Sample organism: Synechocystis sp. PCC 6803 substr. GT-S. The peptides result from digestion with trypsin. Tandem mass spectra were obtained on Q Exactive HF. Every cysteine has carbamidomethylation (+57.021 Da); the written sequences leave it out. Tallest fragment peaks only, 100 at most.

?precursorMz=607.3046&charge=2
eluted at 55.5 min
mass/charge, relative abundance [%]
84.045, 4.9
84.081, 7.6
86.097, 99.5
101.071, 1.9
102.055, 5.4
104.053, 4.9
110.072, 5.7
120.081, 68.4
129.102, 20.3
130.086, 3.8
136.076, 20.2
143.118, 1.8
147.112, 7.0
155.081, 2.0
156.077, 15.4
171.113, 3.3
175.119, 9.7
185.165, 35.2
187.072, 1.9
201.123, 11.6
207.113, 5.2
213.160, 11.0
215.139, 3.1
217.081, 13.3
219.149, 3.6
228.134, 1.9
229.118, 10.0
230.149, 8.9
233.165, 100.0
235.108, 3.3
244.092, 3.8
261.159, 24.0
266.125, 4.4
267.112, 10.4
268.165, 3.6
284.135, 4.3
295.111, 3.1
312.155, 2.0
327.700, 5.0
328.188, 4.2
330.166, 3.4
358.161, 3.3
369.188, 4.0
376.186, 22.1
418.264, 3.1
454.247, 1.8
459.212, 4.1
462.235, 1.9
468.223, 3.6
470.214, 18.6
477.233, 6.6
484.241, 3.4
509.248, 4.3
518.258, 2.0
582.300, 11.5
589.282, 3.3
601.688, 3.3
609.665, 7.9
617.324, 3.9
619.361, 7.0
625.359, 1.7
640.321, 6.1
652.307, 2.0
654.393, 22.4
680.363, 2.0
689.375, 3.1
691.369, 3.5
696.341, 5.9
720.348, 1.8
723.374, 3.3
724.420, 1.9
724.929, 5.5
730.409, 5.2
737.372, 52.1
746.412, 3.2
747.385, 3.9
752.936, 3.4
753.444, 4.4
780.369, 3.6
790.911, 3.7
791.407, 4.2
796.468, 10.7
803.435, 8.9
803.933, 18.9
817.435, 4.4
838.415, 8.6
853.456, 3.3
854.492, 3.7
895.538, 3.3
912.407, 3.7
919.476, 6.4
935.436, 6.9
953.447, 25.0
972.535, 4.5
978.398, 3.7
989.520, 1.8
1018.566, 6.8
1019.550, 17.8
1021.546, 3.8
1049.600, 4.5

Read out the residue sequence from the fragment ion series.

Precursor m/z = 607.3046, charge = 2+, neutral mass = 1212.595 Da.

y ladder, starting at 19.018 for water plus a proton, read from the C-terminus:
y1 156.077: +137.059 = H
y2 284.135: +128.058 = Q
y3 470.214: +186.079 = W
y5 640.321: +170.107 = a gap that may be A + V, or G + L/I (this step gives no order)
y6 737.372: +97.051 = P
y7 838.415: +101.043 = T
y8 953.447: +115.032 = D
From: last y ion; to: whole peptide (MH+); difference: 260.15 = a gap that may be F + L/I (this step gives no order)

b ions, from the N-terminus, starting at a proton (1.007):
b2 261.159: +260.152 = a gap that may be F + L/I (this step gives no order)
b3 376.186: +115.027 = D
b4 477.233: +101.047 = T

That gives <gap 260.152>DTP<gap 170.107>WQH; these steps do not settle the rest.

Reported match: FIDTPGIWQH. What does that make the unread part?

260.152: FI, 260.152 by calculation
170.107: GI, 170.106 by calculation
Calculated mass 1212.593 Da; observed 1212.595 Da.

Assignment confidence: high, 99%
Fragment matches: y1 at 156.077 | y2 at 284.135 | y3 at 470.214 | y5 at 640.321 | y6 at 737.372 | y6++ at 369.188 | y7 at 838.415 | y8 at 953.447 | b2 at 261.159 | b3 at 376.186 | b4 at 477.233 | y2-H2O at 266.125 | y6-NH3 at 720.348 | y8-H2O at 935.436 | y8-H2O++ at 468.223 | a2 at 233.165 | internal-GI-CO at 143.118 | internal-PG at 155.081 | internal-GI at 171.113 | internal-ID-CO at 201.123 | internal-DT at 217.081 | internal-ID at 229.118 | internal-PGI at 268.165 | internal-IDT-H2O at 312.155 | internal-IDT at 330.166 | internal-PGIW at 454.247 | internal-PGIWQ at 582.300 | Imm-Q-NH3 at 84.045 | Imm-L/I at 86.097 | Imm-Q at 101.071 | Imm-H at 110.072 | Imm-F at 120.081